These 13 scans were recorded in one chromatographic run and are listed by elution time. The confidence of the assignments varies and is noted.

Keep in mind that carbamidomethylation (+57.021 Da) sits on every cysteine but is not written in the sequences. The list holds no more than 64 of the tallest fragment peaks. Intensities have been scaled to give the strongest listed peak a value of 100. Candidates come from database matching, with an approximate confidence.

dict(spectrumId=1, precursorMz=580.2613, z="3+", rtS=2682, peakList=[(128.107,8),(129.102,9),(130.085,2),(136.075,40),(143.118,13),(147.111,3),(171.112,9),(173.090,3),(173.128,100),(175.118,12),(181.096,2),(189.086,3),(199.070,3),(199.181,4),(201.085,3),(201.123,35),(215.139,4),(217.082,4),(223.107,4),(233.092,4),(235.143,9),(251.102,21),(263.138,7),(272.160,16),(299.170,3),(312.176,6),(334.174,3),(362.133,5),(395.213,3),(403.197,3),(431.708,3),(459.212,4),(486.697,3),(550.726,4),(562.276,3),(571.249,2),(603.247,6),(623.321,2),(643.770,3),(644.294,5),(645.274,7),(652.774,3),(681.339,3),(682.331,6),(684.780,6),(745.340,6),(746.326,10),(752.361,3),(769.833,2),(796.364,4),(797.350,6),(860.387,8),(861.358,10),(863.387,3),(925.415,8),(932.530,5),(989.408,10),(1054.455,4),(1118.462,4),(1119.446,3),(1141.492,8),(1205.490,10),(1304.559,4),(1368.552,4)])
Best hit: TVAVYSEQDTGQ(+0.98)M(+15.99)HR 0.85; TVAVYSEQ(+0.98)DTGQM(+15.99)HR 0.10
Too few site-determining ions to place the modification firmly.
Molecular formula: C71H111N21O28S
What each peak is under the best match:
mz,ion
173.128,a2
136.075,Imm-Y
201.123,b2
251.102,YS internal
272.160,b3
143.118,VA-28 internal
175.118,y1
861.358,y7
1205.490,y10
746.326,y6
989.408,y8
171.112,VA internal
235.143,VY-28 internal
1141.492,y10-64
925.415,y8-64
263.138,VY internal
645.274,y5
603.247,y10^2+
312.176,y2
797.350,y7-64
682.331,y6-64
684.780,y11^2+
217.082,SE internal
223.107,YS-28 internal
459.212,y3
233.092,YS-18 internal
1118.462,y9
550.726,y9-18^2+
1304.559,y11-64
1054.455,y9-64
1368.552,y11
486.697,y8-17^2+
334.174,AVY internal
189.086,SE-28 internal
395.213,y3-64
199.070,SE-18 internal
769.833,y13^2+
571.249,y10-64^2+

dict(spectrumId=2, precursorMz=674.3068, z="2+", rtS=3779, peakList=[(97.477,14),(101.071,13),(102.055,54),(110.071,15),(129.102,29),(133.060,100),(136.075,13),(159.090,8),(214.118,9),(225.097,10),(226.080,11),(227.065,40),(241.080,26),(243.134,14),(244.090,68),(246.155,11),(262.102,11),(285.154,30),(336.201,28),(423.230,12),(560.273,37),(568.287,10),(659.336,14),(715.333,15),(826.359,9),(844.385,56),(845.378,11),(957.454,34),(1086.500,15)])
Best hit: VVHSYEELEEN 0.99
Molecular formula: C58H86N14O23
What each peak is:
mz,ion
133.060,y1
244.090,y2-18
844.385,b7
102.055,Imm-E
957.454,b8
336.201,b3
110.071,Imm-H
1086.500,b9
715.333,b6
243.134,EL internal
136.075,Imm-Y
423.230,b4
262.102,y2
225.097,HS internal
568.287,b5-18
826.359,b7-18

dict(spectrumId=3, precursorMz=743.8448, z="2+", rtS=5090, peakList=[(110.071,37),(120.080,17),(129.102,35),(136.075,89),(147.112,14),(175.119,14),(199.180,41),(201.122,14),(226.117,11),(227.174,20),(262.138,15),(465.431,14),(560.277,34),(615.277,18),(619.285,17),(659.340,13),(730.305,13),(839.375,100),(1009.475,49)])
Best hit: LSEM(+15.99)GLGYEDIDK picked at isotope +1 0.99
Molecular formula: C63H100N14O25S; Protein match: Succinyl-CoA:glutarate CoA-transferase (Sugct, Q7TNE1); Organism: Mus musculus
What each peak is:
mz,ion
839.375,y7
136.075,Imm-Y
1009.475,y9
129.102,y1-18
619.285,y5
262.138,y2
201.122,b2
147.112,y1

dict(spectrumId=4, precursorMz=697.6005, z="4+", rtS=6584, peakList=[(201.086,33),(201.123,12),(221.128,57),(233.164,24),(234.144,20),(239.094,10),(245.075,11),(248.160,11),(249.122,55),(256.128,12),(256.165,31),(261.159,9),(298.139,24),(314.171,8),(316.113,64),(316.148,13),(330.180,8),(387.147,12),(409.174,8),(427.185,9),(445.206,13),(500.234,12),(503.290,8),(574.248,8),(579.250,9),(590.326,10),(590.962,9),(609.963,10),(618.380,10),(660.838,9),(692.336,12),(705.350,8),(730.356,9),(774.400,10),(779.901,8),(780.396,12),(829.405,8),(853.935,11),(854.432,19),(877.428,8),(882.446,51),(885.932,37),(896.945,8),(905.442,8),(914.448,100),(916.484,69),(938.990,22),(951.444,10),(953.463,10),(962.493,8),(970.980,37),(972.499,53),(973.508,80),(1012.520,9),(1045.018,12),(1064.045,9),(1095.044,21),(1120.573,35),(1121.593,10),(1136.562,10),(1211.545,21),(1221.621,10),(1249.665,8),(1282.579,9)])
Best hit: LAAEDVTFIGPDTHAIQAM(+15.99)GDK(+14.02)IESK 0.30; LAAEDVTFIGPDTHAIQAM(+15.99)GDKIE(+14.02)SK 0.05
Too few site-determining ions to place the modification firmly.
What each peak is under the best match:
mz,ion
914.448,y17^2+
316.113,AED internal
882.446,y17-64^2+
970.980,y18^2+
885.932,y16^2+
256.165,b3
298.139,DVT-18 internal
938.990,y18-64^2+
1095.044,y20^2+
234.144,y2
854.432,y16-64^2+ isotope
316.148,DVT internal
500.234,b5
780.396,y14^2+ isotope
387.147,AAED internal
853.935,y16-64^2+
609.963,y17^3+
1136.562,y10
618.380,y5
730.356,y20^3+
590.962,y16^3+
660.838,y12^2+
905.442,y17-18^2+
779.901,y14^2+
829.405,b8-18
1249.665,y11
877.428,y16-17^2+
962.493,y18-17^2+

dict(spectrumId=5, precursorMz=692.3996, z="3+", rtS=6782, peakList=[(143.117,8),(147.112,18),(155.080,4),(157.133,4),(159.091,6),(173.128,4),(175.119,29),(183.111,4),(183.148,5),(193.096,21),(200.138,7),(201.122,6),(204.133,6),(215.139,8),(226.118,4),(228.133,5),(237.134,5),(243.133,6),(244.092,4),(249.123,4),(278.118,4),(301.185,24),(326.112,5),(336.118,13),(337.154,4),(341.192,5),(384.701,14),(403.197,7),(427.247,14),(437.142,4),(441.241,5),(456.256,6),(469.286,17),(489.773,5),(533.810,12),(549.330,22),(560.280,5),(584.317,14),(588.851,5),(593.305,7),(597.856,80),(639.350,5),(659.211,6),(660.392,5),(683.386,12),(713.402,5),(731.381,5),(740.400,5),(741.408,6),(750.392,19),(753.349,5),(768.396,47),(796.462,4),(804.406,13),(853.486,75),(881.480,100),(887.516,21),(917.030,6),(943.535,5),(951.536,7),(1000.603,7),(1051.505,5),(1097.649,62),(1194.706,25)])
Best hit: IEGRPGASLPPLNLK(+14.02)ELEK 0.65; IEGRPGASLPPLNLKE(+14.02)LEK 0.10; IEGRPGASLPPLNLKELE(+14.02)K 0.10
Too few site-determining ions to place the modification firmly.
What each peak is under the best match:
mz,ion
881.480,b9
597.856,y10^2+
853.486,a9
1097.649,y9
768.396,b8
1194.706,y10
549.330,y9^2+
887.516,y7
750.392,b8-18
147.112,y1
384.701,b8^2+
215.139,a2
1000.603,y8
200.138,LN-28 internal
593.305,b6-17
201.122,SL internal
456.256,b4
243.133,b2
917.030,y17^2+
588.851,y10-18^2+
660.392,y5
228.133,LN internal
341.192,b7^2+
740.400,a8
489.773,b10^2+
441.241,b9^2+
183.111,SL-18 internal
173.128,SL-28 internal
226.118,PGA internal
155.080,PG internal

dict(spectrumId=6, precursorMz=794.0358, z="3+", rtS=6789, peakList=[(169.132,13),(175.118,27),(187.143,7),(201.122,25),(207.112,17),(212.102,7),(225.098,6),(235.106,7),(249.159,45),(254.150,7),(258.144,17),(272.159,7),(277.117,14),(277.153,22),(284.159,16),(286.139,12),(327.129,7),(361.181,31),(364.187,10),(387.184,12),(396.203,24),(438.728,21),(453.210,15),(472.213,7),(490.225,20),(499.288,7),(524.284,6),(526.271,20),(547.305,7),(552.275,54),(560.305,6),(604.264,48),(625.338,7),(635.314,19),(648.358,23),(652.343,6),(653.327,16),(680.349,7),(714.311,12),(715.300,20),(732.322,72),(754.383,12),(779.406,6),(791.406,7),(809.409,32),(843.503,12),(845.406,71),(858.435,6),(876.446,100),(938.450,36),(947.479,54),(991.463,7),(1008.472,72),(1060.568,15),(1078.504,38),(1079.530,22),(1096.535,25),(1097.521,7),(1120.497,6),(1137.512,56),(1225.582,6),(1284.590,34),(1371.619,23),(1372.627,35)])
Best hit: HSDLVTK(+27.99)EASFEYLQNEGER 0.90
Molecular formula: C102H154N28O38; Protein match: Acetyl-CoA carboxylase 1 (Acaca, Q5SWU9); Organism: Mus musculus
What each peak is:
mz,ion
732.322,y6
1008.472,y8
845.406,y7
1137.512,y9
552.275,b5
604.264,y5
249.159,YL-28 internal
1078.504,y18^2+
938.450,b8
1372.627,b12
1284.590,y10
809.409,b7
361.181,y3
175.118,y1
201.122,VT internal
1096.535,b10
396.203,b7-18^2+
1371.619,y11
277.153,YL internal
715.300,y6-17
490.225,y4
635.314,b6-18
207.112,SF-28 internal
258.144,TK(+27.99) internal
653.327,b6
453.210,b4
277.117,FE internal
714.311,y6-18
387.184,TK(+27.99)E internal
286.139,K(+27.99)E internal
235.106,SF internal
472.213,y4-18
991.463,y8-17
791.406,b7-18
524.284,a5
1225.582,b11-18
225.098,b2
1120.497,y9-17

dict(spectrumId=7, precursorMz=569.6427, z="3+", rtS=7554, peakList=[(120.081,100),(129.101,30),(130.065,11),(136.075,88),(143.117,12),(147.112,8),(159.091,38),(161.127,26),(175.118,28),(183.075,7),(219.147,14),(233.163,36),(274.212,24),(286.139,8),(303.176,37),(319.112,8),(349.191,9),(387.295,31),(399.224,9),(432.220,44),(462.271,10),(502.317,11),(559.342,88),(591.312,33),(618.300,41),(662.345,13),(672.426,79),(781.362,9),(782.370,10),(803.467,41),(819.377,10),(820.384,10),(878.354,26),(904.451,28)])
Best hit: no peptide assigned

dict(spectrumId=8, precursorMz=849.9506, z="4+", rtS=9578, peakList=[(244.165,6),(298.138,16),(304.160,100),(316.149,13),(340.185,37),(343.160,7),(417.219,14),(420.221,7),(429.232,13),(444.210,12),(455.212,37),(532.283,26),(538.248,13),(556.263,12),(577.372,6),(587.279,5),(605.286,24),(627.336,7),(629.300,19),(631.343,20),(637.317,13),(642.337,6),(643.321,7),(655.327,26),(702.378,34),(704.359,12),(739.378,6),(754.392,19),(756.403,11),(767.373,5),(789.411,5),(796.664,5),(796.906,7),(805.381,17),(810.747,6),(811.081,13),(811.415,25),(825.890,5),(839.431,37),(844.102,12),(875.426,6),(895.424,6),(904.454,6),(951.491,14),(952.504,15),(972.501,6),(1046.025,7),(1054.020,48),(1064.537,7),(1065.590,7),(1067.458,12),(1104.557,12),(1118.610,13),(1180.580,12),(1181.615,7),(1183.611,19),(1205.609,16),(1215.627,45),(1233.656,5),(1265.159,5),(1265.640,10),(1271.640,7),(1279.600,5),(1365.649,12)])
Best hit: LVPELDTVVPLESSKAYNM(+15.99)LDIIHAVIDER picked at isotope +1 0.90
Molecular formula: C151H247N37O49S; Protein match: Propionyl-CoA carboxylase beta chain, mitochondrial (Pccb, Q99MN9); Organism: Mus musculus
What each peak is:
mz,ion
304.160,y2
1215.627,y21^2+
340.185,PEL internal
455.212,PELD internal
839.431,y7
702.378,y6
655.327,PELDTV internal
532.283,y4
811.415,y21^3+ 2nd isotope
631.343,y5
1183.611,y21-64^2+
298.138,DTV-18 internal
952.504,y8
316.149,DTV internal
811.081,y21^3+ isotope
429.232,LDTV internal
556.263,PELDT internal
1046.025,y18^2+
420.221,y7^2+
1065.590,y9
810.747,y21^3+
796.664,y28^4+
1265.159,y22^2+

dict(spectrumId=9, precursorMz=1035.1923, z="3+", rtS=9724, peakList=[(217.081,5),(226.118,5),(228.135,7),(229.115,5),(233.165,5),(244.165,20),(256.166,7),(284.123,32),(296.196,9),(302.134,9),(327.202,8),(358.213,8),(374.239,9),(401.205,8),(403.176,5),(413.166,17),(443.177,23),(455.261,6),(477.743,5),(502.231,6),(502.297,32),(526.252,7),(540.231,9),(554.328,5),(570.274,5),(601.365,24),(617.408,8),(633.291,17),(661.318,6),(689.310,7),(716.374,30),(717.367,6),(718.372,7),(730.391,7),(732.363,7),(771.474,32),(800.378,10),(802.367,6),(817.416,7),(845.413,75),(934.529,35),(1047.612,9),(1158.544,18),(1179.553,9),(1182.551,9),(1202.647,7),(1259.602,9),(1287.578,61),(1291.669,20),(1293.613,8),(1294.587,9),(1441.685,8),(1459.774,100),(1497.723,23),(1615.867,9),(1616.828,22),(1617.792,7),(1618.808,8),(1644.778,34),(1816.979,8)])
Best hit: K(+27.99)MDVTIEPSEEPLFPADELYGIVGANLK 0.30; (+27.99)-KMDVTIEPSEEPLFPADELYGIVGANLK 0.25; KMDVT(+27.99)IEPSEEPLFPADELYGIVGANLK 0.10
Too few site-determining ions to place the modification firmly.
What each peak is under the best match:
mz,ion
1459.774,y14
845.413,b7
1287.578,b11
934.529,y9
1644.778,b14
771.474,y8
284.123,PAD internal
502.297,y5
716.374,b6
601.365,y6
1497.723,b13
443.177,EPSE internal
1291.669,y12
1158.544,b10
413.166,PADE internal
1047.612,y10
540.231,PSEEP internal
374.239,y3
1816.979,y17
327.202,GIVG internal
358.213,PLF internal
526.252,PADEL internal
730.391,y14^2+
228.135,NL internal
689.310,PADELY internal
502.231,b4
455.261,PLFP internal
217.081,SE internal

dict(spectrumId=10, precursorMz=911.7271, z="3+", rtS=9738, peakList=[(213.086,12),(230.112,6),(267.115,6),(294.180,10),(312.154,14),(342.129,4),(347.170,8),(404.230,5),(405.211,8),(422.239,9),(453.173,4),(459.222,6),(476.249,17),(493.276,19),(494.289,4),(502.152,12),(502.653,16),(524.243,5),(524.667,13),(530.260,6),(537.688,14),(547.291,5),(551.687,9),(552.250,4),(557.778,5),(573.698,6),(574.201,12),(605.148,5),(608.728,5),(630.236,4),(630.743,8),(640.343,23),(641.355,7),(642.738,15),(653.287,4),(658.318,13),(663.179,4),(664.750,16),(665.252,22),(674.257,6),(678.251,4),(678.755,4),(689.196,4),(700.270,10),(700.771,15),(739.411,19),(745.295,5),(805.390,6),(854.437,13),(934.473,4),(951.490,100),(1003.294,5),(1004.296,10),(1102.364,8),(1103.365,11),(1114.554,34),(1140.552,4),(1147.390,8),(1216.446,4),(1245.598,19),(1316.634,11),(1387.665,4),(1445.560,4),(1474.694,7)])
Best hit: not identified

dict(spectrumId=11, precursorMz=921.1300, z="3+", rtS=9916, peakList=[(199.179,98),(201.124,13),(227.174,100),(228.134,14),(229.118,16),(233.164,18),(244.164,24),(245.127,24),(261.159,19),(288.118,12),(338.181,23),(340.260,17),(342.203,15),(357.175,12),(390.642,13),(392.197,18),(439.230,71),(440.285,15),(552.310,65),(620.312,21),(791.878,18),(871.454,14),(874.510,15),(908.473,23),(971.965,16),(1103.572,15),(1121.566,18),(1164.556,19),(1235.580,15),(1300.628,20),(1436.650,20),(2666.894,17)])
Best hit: LILLDSTPFFLDSNEM(+15.99)ENILTYR picked at isotope +1 0.75; LILLDSTPFFLDSN(+0.98)EM(+15.99)ENILTYR 0.10
The extra dalton could be deamidation or an isotope peak.
Protein match: Serine hydrolase-like protein (Serhl, Q9EPB5); Organism: Mus musculus
What each peak is under the best match:
mz,ion
227.174,b2
199.179,a2
439.230,y3
552.310,y4
245.127,PF internal
338.181,y2
908.473,y7
1436.650,y12-64
261.159,FL internal
392.197,PFF internal
233.164,FL-28 internal
340.260,b3
229.118,LD internal
342.203,LLD internal
228.134,NI internal
201.124,LD-28 internal
357.175,ENI internal

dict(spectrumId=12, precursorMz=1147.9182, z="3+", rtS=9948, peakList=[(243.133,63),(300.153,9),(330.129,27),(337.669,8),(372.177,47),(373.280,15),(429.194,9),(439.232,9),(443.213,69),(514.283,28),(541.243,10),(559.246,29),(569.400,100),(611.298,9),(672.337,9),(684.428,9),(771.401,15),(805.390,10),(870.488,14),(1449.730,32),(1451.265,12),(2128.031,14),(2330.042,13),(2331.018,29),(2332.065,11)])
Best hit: LEEAVPAFQDLVYGWTQHEVASVEGDPVILK picked at isotope +2 0.90
Molecular formula: C158H239N37O49; Protein match: Nondiscriminating glutamyl-tRNA synthetase EARS2, mitochondrial (Ears2, Q9CXJ1); Organism: Mus musculus
What each peak is:
mz,ion
569.400,y5
443.213,b4
243.133,b2
372.177,b3
1449.730,y26^2+
559.246,PAFQD internal
330.129,EEA internal
373.280,y3
870.488,y8
684.428,y6
429.194,EEAV internal
300.153,EAV internal
672.337,PAFQDL internal

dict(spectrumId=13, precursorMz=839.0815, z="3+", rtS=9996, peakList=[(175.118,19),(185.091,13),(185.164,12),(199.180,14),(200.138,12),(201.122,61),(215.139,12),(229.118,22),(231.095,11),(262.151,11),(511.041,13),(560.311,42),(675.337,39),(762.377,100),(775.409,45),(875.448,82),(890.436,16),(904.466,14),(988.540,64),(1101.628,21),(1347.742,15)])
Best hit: DITTEEADEYFVIILSDANLSR picked at isotope +1 0.90
Molecular formula: C110H172N26O41; Protein match: von Willebrand factor A domain-containing protein 8 (Vwa8, Q8CC88); Organism: Mus musculus
What each peak is:
mz,ion
762.377,y7
875.448,y8
988.540,y9
201.122,a2
560.311,y5
675.337,y6
229.118,b2
1101.628,y10
175.118,y1
1347.742,y12
904.466,y16-18^2+
215.139,IT internal
262.151,y2
231.095,TE internal

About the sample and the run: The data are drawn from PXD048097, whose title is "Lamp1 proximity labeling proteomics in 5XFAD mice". Derived from Mus musculus. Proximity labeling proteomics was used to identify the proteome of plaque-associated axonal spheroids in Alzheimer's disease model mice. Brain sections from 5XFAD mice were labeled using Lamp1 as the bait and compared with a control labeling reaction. For digestion, trypsin was used. Fragmentation by HCD; spectra measured on Q Exactive.